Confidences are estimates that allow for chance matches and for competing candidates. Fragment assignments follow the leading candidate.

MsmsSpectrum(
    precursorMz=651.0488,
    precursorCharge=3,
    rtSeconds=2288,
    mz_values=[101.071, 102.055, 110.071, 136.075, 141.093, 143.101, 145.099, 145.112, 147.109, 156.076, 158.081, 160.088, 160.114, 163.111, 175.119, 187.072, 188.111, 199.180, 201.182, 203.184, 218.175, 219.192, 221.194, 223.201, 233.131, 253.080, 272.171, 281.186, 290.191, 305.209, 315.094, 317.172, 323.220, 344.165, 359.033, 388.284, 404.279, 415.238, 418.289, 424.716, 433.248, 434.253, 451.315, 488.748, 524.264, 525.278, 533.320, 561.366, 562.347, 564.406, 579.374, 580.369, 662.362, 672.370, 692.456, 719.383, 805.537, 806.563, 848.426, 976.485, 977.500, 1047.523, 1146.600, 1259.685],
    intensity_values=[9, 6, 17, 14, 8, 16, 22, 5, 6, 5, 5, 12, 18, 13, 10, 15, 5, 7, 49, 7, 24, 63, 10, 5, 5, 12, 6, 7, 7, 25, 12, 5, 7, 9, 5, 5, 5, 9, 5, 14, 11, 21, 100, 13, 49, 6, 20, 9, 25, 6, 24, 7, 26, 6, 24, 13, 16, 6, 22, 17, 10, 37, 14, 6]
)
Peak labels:
| m/z | ion |
|---|---|
| 451.315 | y1 |
| 579.374 | y2 |
| 290.191 | y2 2+ |
| 692.456 | y3 |
| 805.537 | y4 |
| 434.253 | b1 |
| 533.320 | b2 |
| 662.362 | b3 |
| 719.383 | b4 |
| 848.426 | b5 |
| 976.485 | b6 |
| 1047.523 | b7 |
| 561.366 | y2-H2O |
| 562.347 | y2-NH3 |
| 101.071 | immonium Q |
| 102.055 | immonium E |
| 305.209 | intact tag |
Potential peptides:
1. [+304.2054]-EVEGEQAVLLQK[+304.2054] - 99%
Modifications: an iTRAQ 8-plex tag on the N-terminus and an iTRAQ 8-plex tag on K12
Chemical formula: C72[13C]14H147N21[15N]2O27
Theoretical neutral mass: 1950.1247 Da
Precursor error: -0.1 ppm
Explained intensity: 41%
Source protein: DNA-directed RNA polymerases I and III subunit RPAC1 (C7M84_010541, A0A3R7SQU8)
Protein's organism: Penaeus vannamei
Neutral mass: 1950.125 Da

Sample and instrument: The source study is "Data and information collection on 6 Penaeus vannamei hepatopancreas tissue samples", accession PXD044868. Organism(s): Penaeus vannamei. Recorded for this sample: material: hepatopancreas; treatment: white spot syndrome virus infection; time: 12 h post infection. Digestion was done with trypsin. The measurements were made on Q Exactive HF.